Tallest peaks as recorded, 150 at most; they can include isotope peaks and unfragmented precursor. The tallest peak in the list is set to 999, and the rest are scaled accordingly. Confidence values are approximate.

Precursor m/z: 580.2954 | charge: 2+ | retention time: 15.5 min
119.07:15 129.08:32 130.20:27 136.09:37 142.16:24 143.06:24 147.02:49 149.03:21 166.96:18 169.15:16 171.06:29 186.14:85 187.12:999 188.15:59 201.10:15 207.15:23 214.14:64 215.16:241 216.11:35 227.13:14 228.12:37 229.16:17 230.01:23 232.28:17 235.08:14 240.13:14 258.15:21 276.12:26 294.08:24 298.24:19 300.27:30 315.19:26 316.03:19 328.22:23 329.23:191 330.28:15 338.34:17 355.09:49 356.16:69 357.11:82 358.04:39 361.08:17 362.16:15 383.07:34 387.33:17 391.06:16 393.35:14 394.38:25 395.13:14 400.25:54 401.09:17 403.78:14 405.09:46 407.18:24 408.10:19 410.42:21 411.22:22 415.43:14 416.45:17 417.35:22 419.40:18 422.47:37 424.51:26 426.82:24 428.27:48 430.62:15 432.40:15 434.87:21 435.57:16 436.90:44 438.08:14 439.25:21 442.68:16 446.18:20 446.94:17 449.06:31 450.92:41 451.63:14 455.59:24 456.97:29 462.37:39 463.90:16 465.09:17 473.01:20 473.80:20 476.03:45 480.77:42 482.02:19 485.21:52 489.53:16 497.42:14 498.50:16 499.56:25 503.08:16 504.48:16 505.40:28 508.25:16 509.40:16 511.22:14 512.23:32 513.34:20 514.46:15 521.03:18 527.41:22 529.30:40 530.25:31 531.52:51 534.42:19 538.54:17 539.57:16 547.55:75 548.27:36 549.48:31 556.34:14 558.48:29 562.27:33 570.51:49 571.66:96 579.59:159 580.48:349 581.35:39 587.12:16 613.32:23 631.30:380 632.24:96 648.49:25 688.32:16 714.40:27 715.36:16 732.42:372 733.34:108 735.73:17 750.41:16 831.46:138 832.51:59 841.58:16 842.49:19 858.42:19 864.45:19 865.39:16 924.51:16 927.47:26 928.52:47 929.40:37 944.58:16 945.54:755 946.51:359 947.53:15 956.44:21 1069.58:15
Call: TINVTPEEEK, probability 99%
Mass error: -0.5 ppm | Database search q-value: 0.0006 | From protein: Rqc2 homolog RqcH (rqcH, B8I3G9) | Neutral mass: 1158.576 Da
Interpreted peaks: 276.12 (y2); 631.30 (y5); 732.42 (y6); 831.46 (y7); 945.54 (y8); 215.16 (b2); 329.23 (b3); 428.27 (b4); 529.30 (b5); 258.15 (y2-H2O); 613.32 (y5-H2O); 714.40 (y6-H2O); 927.47 (y8-H2O); 411.22 (b4-NH3); 512.23 (b5-NH3); 187.12 (a2); 400.25 (a4); 571.66 (parent-H2O++); 632.24 (y5 isotope); 733.34 (y6 isotope); 832.51 (y7 isotope); 946.51 (y8 isotope)

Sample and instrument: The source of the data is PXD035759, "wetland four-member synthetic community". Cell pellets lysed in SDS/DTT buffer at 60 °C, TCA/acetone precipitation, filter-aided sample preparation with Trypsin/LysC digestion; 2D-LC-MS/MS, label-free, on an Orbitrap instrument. Experimental condition: organism: Ruminiclostridium cellulolyticum + Desulfovibrio vulgaris + Methanospirillum hungatei + Methanosaeta concilii; strain: H10 + Hildenborough + JF-1 + GP6; material: cells (quad-culture cell pellet); medium: modified VM medium with 10 g/L cellulose. Protease used: trypsin. Mass spectrometer: LTQ Orbitrap Elite. Fragmentation method: HCD. Fragment tolerance: 0.5 m/z.